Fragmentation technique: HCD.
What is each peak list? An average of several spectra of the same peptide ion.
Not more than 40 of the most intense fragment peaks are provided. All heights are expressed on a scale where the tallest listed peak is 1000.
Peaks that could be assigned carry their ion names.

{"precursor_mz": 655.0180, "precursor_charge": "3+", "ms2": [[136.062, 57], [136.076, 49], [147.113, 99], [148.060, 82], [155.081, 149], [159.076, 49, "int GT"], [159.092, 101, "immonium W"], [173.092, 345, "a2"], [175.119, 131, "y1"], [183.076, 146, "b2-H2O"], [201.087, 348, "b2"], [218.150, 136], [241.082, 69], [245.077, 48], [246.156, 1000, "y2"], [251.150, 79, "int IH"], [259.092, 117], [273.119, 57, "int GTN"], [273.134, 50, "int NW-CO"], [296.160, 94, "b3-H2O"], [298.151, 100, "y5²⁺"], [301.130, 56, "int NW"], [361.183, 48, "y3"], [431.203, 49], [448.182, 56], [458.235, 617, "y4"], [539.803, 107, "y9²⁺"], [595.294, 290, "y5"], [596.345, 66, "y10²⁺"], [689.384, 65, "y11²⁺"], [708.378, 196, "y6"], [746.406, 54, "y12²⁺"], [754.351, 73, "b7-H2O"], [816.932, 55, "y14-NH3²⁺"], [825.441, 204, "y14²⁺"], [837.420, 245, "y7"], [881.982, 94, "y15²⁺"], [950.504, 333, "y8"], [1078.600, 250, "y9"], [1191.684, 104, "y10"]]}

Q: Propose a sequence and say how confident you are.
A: EALGTNWLKLEIHPDAR
Confidence: 99%